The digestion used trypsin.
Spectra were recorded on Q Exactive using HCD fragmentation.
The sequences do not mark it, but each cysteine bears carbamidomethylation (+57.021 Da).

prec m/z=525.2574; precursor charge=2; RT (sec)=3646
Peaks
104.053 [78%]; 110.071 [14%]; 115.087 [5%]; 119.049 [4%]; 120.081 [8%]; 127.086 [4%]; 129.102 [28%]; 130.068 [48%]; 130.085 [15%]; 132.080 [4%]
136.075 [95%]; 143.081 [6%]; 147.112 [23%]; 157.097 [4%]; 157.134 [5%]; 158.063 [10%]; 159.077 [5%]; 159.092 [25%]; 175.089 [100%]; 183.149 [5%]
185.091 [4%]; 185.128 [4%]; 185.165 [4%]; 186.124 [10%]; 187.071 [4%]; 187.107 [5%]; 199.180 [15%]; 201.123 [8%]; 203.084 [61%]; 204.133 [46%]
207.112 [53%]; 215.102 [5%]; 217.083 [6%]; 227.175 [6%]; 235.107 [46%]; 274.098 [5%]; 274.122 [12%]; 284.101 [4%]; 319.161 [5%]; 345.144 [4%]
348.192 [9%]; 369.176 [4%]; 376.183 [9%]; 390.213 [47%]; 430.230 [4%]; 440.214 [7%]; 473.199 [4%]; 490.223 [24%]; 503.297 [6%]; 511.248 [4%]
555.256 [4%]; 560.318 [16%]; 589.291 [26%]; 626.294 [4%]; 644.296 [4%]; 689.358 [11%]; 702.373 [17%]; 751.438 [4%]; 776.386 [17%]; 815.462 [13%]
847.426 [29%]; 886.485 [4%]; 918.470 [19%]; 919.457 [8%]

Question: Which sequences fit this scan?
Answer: MAASEGLWGK (confidence 99%)

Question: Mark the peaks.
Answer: 104.053 imm(M) | 115.087 internal AA-28 | 129.102 y1-18 | 130.085 y1-17 | 143.081 internal AA | 147.112 y1 | 159.077 internal AS | 159.092 imm(W) | 175.089 a2 | 186.124 y2-18 | 187.071 internal EG | 187.107 y2-17 | 203.084 b2 | 204.133 y2 | 217.083 internal SE | 274.122 b3 | 390.213 y3 | 503.297 y4 | 560.318 y5 | 689.358 y6 | 776.386 y7 | 847.426 y8 | 918.470 y9